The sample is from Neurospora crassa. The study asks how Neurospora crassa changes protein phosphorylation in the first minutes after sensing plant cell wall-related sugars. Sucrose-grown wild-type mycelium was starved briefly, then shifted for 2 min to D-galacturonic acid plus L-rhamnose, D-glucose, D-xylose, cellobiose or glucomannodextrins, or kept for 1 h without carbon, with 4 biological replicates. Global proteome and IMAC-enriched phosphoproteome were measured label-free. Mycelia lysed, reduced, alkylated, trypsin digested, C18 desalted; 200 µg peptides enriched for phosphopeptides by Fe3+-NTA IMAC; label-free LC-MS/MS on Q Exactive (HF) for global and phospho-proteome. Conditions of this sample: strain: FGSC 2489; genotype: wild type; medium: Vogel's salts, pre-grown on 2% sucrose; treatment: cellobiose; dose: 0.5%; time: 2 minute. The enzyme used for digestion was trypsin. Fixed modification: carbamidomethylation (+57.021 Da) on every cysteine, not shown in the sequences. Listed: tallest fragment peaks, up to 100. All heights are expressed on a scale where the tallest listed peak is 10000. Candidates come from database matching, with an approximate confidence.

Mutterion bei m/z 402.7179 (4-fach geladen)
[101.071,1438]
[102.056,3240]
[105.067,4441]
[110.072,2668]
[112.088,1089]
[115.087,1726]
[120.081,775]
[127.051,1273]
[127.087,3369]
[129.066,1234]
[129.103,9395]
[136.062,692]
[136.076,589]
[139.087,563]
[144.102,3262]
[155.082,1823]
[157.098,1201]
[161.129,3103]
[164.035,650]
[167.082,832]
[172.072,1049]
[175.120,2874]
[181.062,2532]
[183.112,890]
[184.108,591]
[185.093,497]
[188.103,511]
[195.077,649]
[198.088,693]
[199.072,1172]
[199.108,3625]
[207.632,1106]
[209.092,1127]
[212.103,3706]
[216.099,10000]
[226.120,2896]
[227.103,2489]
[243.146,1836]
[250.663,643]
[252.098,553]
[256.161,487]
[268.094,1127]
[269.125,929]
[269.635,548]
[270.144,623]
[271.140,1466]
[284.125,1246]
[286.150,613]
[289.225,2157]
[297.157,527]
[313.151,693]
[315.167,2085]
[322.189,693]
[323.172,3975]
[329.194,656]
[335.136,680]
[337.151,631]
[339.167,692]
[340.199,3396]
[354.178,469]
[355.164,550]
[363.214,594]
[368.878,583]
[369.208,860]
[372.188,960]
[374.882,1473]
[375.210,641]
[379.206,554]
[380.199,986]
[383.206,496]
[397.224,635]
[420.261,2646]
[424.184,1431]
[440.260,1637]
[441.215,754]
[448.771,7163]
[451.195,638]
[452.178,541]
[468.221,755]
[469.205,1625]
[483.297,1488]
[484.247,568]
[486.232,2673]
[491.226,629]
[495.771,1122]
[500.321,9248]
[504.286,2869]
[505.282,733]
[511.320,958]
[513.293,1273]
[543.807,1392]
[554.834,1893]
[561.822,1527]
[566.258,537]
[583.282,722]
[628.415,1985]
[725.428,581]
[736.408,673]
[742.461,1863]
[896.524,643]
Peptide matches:
* SQVGNPEGPNKPNK[+14.0157]K [50%]
* SQVGNPEGPNKPNKK[+14.0157] [40%]
The fragments leave the site open.
Species: Neurospora crassa
What each peak is for the first candidate:
mz,ion
101.071,imm(Q)
102.056,imm(E)
129.103,y1-H2O
188.103,a2
198.088,b2-H2O
199.072,b2-NH3
216.099,b2
250.663,y4++
269.125,int GNP
271.140,int VGN
284.125,int PEG
289.225,y2
297.157,b3-H2O
315.167,b3
340.199,int PNK
354.178,b4-H2O
355.164,b4-NH3
372.188,b4
374.882,y10+++
397.224,int GPNK
420.261,y7++
440.260,y8-NH3++
448.771,y8++
468.221,b5-H2O
469.205,b5-NH3
483.297,y4-NH3
486.232,b5
500.321,y4
504.286,y9-H2O++
513.293,y9++
561.822,y10++
566.258,b6-NH3
583.282,b6
628.415,y5
725.428,y6-NH3
742.461,y6